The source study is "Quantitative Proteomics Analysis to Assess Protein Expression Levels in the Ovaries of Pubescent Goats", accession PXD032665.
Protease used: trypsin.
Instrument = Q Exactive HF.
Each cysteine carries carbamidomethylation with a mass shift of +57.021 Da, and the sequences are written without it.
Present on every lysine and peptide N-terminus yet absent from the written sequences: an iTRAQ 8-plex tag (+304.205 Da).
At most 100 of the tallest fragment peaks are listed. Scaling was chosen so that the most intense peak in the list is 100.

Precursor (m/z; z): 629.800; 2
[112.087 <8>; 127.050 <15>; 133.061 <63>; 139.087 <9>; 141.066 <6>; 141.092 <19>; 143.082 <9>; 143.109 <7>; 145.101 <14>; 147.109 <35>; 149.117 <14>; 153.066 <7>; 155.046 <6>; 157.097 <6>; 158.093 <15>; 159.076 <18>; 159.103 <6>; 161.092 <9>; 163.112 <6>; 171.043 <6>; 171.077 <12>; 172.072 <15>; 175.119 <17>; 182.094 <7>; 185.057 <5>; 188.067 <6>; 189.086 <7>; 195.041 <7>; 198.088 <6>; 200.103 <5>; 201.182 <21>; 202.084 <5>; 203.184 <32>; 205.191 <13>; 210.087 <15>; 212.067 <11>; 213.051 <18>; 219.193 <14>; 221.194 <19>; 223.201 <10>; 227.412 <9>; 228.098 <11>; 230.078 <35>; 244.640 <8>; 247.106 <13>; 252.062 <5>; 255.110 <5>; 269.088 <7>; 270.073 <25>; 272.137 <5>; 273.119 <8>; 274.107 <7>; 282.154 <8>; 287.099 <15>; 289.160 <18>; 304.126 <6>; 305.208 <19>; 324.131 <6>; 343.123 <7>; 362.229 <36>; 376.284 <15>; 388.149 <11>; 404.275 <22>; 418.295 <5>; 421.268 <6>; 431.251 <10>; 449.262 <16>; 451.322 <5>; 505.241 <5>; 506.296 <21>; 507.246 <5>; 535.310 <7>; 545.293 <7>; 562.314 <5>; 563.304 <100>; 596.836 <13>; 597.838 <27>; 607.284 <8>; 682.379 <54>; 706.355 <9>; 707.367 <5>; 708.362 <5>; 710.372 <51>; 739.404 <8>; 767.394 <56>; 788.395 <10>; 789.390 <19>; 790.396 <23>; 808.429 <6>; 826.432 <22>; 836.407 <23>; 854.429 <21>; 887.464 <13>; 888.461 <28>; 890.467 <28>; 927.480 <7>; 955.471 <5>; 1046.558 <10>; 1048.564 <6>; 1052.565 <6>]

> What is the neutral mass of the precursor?
Evaluating 2 × (m/z − 1.00728) gives 1257.585 Da.

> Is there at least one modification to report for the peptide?
No modification to report.

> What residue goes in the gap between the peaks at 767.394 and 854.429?
The distance between the peaks is 87.035, which fits the residue mass of serine (S), 87.032.

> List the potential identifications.
GSGGFGSTGNN 0.99

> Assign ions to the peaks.
y(1) (133.06), y(2)-NH3 (230.08), y(2) (247.11), internal-TGN (273.12), y(3)-NH3 (287.10), y(3) (304.13), b(1) (362.23), y(4)-NH3 (388.15), a(2) (421.27), b(2)-H2O (431.25), b(2) (449.26), b(3) (506.30), a(4) (535.31), b(4)-H2O (545.29), b(4) (563.30), a(5) (682.38), b(5) (710.37), a(6) (739.40), b(6) (767.39), a(7) (826.43), b(7)-H2O (836.41), b(7) (854.43), a(8) (927.48), b(8) (955.47)

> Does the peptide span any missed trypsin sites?
None present.